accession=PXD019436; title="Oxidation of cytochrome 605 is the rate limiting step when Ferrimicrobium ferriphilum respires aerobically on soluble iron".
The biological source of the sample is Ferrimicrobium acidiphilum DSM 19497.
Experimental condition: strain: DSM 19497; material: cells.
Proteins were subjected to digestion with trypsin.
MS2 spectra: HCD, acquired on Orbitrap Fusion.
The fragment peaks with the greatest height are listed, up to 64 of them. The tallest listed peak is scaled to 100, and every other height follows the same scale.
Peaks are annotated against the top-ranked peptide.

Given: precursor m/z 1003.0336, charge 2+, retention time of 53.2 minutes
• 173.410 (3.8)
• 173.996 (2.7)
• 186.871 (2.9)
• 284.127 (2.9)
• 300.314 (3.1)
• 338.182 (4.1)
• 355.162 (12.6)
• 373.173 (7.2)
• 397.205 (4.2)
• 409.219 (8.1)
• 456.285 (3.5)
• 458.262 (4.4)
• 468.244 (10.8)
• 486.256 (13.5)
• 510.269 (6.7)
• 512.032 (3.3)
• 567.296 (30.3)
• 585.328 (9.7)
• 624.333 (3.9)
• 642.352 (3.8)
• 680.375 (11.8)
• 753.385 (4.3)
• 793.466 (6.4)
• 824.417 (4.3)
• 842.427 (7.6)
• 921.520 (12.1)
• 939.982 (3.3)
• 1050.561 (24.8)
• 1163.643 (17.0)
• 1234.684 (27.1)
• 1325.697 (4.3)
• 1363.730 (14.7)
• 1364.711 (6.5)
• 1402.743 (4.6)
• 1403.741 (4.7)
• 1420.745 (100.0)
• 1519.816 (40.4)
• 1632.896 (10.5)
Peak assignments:
284.127 → b3-18
338.182 → y2
355.162 → b4-18
373.173 → b4
409.219 → y3
458.262 → a5
468.244 → b5-18
486.256 → b5
510.269 → y4
567.296 → y5
585.328 → b6
624.333 → b7-18
642.352 → b7
680.375 → y6
753.385 → b8-18
793.466 → y7
824.417 → b9-18
842.427 → b9
921.520 → y8
1050.561 → y9
1163.643 → y10
1234.684 → y11
1325.697 → b13
1363.730 → y12
1402.743 → y13-18
1403.741 → y13-18 M+1
1420.745 → y13
1519.816 → y14
1632.896 → y15
Leading candidate: EATALVGEAIEQLLGTAYR
Assignment confidence: 0.99
Other candidates: none close
Mods: none | Monoisotopic mass: 2004.0528 Da | Error: -0.1 ppm | Bond coverage: 14 of 18 | Source protein: Magnesium-chelatase 38 kDa subunit (bchI2, A0A0D8FRT8) | Precursor neutral mass: 2004.053 Da | Order taken from the database: E1-A4, Y18-R19